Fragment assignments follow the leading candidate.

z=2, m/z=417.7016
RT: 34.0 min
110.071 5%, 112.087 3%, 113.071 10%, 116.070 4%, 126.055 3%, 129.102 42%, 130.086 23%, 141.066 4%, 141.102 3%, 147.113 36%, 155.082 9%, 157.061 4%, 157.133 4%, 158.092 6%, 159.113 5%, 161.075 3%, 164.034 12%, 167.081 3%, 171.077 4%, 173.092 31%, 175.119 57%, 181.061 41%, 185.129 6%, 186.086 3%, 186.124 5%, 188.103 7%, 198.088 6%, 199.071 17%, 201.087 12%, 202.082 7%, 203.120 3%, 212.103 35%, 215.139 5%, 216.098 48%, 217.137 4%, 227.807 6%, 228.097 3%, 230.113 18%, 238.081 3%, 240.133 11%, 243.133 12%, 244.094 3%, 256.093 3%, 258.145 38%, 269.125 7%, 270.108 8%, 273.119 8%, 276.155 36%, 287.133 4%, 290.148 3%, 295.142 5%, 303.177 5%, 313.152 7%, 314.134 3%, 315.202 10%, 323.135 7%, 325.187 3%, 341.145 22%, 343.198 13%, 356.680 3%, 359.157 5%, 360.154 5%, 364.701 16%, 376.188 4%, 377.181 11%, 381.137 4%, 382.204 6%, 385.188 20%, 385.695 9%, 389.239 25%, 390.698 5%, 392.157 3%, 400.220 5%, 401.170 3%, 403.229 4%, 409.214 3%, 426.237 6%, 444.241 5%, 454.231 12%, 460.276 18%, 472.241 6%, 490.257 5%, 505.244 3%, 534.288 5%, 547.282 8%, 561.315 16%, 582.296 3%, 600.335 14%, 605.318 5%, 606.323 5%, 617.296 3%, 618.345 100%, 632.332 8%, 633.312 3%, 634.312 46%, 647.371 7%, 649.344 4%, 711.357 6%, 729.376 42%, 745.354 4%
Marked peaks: 175.119: y1 +R | 290.148: y2 +D | 377.181: y3 +S | 490.257: y4 +L | 547.282: y5 +G | 634.312: y6 +S | 201.087: b2 +AE | 158.092: y1-NH3 | 273.119: y2-NH3 | 360.154: y3-NH3 | 617.296: y6-NH3 | 745.354: y7-H2O | 270.108: b3-H2O | 173.092: a2 | 112.087: immonium R-NH3
Ranking:
- AESGLSDR, almost certain
Chemical formula: C32H55N11O15; Precursor mass error: +0.9 ppm; Explained intensity: 18%; Backbone bonds with an ion: 6 of 7; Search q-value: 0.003; From protein: Protein THEM6 (Them6, Q80ZW2); Location: 197-204; Species: Mus musculus; Order not fixed by the main ion series: A1-E2

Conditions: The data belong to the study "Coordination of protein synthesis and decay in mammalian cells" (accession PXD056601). Sample source (organism): Mus musculus. The protein sample was treated with trypsin for digestion. Setup: Orbitrap Exploris 480, HCD.